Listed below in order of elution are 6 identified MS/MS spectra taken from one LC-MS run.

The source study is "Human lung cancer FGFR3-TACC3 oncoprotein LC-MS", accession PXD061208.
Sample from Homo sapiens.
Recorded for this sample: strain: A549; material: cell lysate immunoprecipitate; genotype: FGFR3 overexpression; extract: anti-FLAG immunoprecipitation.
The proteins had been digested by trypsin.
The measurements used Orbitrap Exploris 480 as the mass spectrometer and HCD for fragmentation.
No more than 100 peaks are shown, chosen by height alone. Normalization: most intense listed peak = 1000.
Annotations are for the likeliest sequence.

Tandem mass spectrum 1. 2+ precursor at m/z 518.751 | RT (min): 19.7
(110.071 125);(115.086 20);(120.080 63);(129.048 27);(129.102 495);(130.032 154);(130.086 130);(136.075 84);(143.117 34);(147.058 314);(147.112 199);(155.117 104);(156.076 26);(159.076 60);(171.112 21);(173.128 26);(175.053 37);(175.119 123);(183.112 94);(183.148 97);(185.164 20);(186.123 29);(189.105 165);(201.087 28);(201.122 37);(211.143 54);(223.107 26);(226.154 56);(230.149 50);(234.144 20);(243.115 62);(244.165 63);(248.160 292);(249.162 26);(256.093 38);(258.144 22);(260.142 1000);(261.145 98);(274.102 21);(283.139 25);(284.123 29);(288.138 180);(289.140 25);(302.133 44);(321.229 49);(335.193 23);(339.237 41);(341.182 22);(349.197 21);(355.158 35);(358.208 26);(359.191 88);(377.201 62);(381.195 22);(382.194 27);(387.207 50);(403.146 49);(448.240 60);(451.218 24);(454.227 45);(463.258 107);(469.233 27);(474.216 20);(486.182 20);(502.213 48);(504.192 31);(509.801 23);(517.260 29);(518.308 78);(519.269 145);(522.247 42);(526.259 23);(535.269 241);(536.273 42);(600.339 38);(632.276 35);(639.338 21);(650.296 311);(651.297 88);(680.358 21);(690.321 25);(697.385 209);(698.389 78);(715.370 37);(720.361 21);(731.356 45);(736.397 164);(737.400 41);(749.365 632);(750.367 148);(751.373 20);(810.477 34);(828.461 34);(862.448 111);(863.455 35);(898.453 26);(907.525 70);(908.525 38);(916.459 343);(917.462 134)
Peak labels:
y1	147.112
y2	248.160
y3	377.201
y4	448.240
y5	535.269
y6	650.296
y7	749.365
y8	862.448
b2	288.138
b3	387.207
y1-H2O	129.102
y1-NH3	130.086
y2-H2O	230.149
y3-H2O	359.191
y7-H2O	731.356
a1	147.058
a2	260.142
SA internal	159.076
AE internal	201.087
DSA-H2O internal	256.093
DSA internal	274.102
VDS-H2O internal	284.123
VDS internal	302.133
DSAE internal	403.146
y2 M+1	249.162
a2 M+1	261.145
b2 M+1	289.140
y5 M+1	536.273
y6 M+1	651.297
y7 M+1	750.367
y7 M+2	751.373
y8 M+1	863.455
Possible identities:
1. C[+71.0371]LVDSAETK	90%
From protein: LLGL scribble cell polarity complex component 2 (LLGL2, Q6P1M3); Protein's organism: Homo sapiens

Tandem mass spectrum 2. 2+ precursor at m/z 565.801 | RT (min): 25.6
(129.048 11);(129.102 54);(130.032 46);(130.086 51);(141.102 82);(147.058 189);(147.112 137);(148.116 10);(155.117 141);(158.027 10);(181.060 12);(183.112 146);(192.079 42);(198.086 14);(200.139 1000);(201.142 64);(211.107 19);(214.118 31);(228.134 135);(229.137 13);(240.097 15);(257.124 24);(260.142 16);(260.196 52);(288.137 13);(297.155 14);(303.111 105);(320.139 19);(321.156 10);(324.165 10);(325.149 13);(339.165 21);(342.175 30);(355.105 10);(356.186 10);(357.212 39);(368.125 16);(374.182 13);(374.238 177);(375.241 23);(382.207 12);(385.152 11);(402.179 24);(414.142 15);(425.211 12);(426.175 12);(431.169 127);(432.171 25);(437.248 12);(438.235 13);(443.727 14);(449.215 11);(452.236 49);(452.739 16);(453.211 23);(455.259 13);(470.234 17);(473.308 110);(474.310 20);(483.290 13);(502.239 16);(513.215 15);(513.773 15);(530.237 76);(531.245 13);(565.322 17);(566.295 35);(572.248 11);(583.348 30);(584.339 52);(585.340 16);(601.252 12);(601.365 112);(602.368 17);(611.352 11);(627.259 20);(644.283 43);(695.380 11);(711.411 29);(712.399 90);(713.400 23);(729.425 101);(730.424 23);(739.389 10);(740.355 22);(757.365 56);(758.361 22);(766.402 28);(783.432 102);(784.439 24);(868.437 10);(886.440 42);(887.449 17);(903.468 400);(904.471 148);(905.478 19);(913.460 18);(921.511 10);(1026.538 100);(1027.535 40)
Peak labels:
y1	147.112
y2	260.196
y3	374.238
y4	473.308
y5	601.365
y6	729.425
y7	903.468
y7 2+	452.236
b2	228.134
b3	402.179
b4	530.237
b6	757.365
y1-H2O	129.102
y1-NH3	130.086
y3-NH3	357.212
y5-NH3	584.339
y6-NH3	712.399
y7-NH3	886.440
y7-NH3 2+	443.727
b2-NH3	211.107
b3-NH3	385.152
b4-NH3	513.215
a2	200.139
a3	374.182
a4	502.239
VN internal	214.118
QQ internal	257.124
IC[+71.0371]-CO internal	260.142
IC[+71.0371] internal	288.137
C[+71.0371]Q internal	303.111
QVN internal	342.175
C[+71.0371]QQ internal	431.169
QVNI internal	455.259
QQVN internal	470.234
y1 M+1	148.116
a2 M+1	201.142
b2 M+1	229.137
y3 M+1	375.241
C[+71.0371]QQ internal M+1	432.171
y7 2+ M+1	452.739
y4 M+1	474.310
y5-NH3 M+1	585.340
y5 M+1	602.368
y6-NH3 M+1	713.400
y6 M+1	730.424
y7-NH3 M+1	887.449
y7 M+1	904.471
y7 M+2	905.478
Possible identities:
1. NIC[+71.0371]QQVNIK	90%
From protein: Eukaryotic translation initiation factor 3 subunit A (EIF3A, Q14152); Protein's organism: Homo sapiens

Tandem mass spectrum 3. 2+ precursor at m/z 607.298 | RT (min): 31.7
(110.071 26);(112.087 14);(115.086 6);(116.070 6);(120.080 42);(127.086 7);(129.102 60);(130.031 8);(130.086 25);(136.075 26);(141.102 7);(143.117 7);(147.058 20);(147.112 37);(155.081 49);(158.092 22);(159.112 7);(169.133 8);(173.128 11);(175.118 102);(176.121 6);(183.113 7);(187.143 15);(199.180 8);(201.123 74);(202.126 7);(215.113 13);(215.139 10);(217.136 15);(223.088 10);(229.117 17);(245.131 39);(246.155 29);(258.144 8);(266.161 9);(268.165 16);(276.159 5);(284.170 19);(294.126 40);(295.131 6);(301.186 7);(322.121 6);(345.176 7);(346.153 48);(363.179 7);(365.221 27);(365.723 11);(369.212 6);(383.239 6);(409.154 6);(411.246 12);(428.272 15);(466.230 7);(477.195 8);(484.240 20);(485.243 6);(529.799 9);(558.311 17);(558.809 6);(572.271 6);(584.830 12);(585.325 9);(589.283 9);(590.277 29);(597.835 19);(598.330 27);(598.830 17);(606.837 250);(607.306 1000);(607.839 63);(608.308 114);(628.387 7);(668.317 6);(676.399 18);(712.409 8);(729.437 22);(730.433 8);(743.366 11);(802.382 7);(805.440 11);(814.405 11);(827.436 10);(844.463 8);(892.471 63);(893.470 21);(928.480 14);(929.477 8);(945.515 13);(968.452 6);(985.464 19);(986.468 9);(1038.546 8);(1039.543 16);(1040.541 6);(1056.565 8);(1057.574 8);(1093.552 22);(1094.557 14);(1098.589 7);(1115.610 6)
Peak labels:
y1	175.118
y6	676.399
y7	805.440
y8	892.471
y9	1039.543
b2	322.121
b3	409.154
y1-NH3	158.092
a1	147.058
a2	294.126
immonium R-NH3	112.087
immonium F	120.080
y1 M+1	176.121
a2 M+1	295.131
y8 M+1	893.470
y9 M+1	1040.541
Possible identities:
1. C[+71.0371]FSESSTLLR	90%
From protein: Zinc finger protein 672 (ZNF672, Q499Z4); Protein's organism: Homo sapiens

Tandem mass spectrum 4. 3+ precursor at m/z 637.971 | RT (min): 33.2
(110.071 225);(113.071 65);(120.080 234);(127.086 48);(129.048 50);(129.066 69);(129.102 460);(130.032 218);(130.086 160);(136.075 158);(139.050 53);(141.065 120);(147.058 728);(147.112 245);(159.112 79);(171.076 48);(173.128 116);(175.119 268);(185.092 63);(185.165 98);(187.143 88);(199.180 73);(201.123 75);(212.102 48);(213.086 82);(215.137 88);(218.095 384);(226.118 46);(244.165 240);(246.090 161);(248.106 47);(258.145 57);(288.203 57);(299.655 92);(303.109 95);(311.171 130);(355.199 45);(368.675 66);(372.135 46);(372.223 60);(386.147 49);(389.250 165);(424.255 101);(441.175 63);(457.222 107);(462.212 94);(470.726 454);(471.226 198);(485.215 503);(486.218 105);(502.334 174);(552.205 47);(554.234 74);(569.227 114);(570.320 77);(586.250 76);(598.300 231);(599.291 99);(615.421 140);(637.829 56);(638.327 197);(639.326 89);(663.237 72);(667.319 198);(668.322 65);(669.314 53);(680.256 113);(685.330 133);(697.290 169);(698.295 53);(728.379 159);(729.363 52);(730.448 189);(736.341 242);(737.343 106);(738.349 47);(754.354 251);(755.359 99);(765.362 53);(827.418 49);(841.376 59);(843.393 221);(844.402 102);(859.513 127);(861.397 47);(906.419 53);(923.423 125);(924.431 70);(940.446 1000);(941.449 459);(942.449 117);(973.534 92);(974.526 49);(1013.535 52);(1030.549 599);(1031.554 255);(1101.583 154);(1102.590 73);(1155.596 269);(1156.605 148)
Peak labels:
y1	147.112
y2	244.165
y3	372.223
y7	843.393
y8	940.446
y8 2+	470.726
b4	386.147
b5	485.215
b6	598.300
b7	685.330
y1-H2O	129.102
y1-NH3	130.086
y3-NH3	355.199
y8-NH3	923.423
y8-NH3 2+	462.212
b7-H2O	667.319
a1	147.058
a5	457.222
PGG internal	212.102
PGGV internal	311.171
PGGVL internal	424.255
PDNN internal	441.175
PDNNQ internal	569.227
PDNNQQ internal	697.290
y8 2+ M+1	471.226
b5 M+1	486.218
b7-H2O M+1	668.322
PDNNQQ internal M+1	698.295
y7 M+1	844.402
y8-NH3 M+1	924.431
y8 M+1	941.449
y8 M+2	942.449
Possible identities:
1. C[+71.0371]PGGVLSC[+71.0371]IPDNNQQPK	90%
From protein: A-kinase anchor protein 17A (AKAP17A, Q02040); Protein's organism: Homo sapiens

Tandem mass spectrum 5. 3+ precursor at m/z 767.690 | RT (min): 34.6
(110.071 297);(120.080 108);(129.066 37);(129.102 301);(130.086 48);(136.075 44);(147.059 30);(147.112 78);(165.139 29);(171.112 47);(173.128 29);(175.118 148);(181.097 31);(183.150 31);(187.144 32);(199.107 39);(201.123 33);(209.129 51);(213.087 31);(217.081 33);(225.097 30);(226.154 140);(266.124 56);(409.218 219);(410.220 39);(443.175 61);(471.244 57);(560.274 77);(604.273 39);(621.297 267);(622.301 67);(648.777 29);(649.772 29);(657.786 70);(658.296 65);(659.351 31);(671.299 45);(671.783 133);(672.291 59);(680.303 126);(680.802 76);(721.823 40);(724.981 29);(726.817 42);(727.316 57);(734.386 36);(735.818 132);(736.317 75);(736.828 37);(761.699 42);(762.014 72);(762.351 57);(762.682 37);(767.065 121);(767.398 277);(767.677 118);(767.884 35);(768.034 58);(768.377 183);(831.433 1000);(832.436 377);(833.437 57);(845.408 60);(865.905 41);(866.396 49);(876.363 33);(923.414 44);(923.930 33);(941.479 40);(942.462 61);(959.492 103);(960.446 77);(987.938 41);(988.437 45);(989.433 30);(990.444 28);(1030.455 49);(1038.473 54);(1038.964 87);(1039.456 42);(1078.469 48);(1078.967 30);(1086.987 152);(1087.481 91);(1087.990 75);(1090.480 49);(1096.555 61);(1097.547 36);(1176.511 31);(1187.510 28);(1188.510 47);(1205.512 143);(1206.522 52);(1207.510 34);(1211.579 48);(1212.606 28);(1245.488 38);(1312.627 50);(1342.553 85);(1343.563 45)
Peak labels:
y1	175.118
y3	409.218
y5	621.297
y6	734.386
y7	831.433
y8	959.492
y9	1096.555
y10	1211.579
y11	1312.627
y14 2+	865.905
y15 2+	923.414
y16 2+	987.938
y17 2+	1038.473
y18 2+	1086.987
b2	226.154
b7	876.363
b9	1090.480
b10	1205.512
b11 2+	671.783
b12 2+	735.818
y5-NH3	604.273
y8-H2O	941.479
y8-NH3	942.462
y8-H2O 2+	471.244
y18-NH3 2+	1078.469
b2-NH3	209.129
b10-H2O	1187.510
b12-H2O 2+	726.817
b12-NH3 2+	727.316
p-NH3 3+	762.014
PT-CO internal	171.112
PT-H2O internal	181.097
PT internal	199.107
PD internal	213.087
TD internal	217.081
HQ internal	266.124
PTED internal	443.175
immonium H	110.071
immonium F	120.080
y3 M+1	410.220
y5 M+1	622.301
b11 2+ M+1	672.291
b12 2+ M+1	736.317
p-NH3 3+ M+1	762.351
p-NH3 3+ M+2	762.682
y7 M+1	832.436
y7 M+2	833.437
y16 2+ M+1	988.437
y18-NH3 2+ M+1	1078.967
y18 2+ M+1	1087.481
y18 2+ M+2	1087.990
b10 M+1	1206.522
Possible identities:
1. KPTEDMC[+71.0371]LTDHQPLPDFSR	90%
From protein: Bromodomain adjacent to zinc finger domain protein 2A (BAZ2A, Q9UIF9); Protein's organism: Homo sapiens

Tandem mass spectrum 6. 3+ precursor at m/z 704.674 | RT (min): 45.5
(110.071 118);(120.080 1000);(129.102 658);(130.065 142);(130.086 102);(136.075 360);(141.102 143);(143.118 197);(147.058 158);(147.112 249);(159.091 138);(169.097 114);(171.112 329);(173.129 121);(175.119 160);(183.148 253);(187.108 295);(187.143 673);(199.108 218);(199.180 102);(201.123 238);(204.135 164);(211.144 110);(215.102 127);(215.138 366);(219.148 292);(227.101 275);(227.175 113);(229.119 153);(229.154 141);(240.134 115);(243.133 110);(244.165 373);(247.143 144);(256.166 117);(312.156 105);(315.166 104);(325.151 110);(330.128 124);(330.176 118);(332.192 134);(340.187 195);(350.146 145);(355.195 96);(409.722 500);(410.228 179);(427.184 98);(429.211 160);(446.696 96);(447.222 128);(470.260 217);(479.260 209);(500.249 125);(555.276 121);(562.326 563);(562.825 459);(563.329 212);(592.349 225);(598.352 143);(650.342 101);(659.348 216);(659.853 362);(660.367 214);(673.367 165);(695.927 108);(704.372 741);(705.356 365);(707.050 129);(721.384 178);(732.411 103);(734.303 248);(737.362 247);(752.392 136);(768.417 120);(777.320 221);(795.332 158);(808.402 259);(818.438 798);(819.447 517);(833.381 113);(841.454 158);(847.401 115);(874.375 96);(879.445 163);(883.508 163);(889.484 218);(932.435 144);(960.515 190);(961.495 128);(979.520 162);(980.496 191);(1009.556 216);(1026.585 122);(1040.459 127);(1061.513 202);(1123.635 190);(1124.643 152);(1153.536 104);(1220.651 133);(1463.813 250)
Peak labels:
y1	147.112
y2	204.135
y3	332.192
y4	479.260
y4 2+	240.134
y5	592.349
y6	721.384
y7	818.438
y7 2+	409.722
y8	889.484
y9	960.515
y12 2+	659.348
b2	229.119
b7	795.332
y1-H2O	129.102
y1-NH3	130.086
y2-NH3	187.108
y3-NH3	315.166
y12-H2O 2+	650.342
b3-H2O	312.156
b7-H2O	777.320
b8-H2O	874.375
a2	201.123
PEL internal	340.187
PPYA internal	429.211
PPYAA internal	500.249
immonium F	120.080
immonium Y	136.075
y7 2+ M+1	410.228
y7 M+1	819.447
Possible identities:
1. LDTFC[+71.0371]GSPPYAAPELFQGK	90%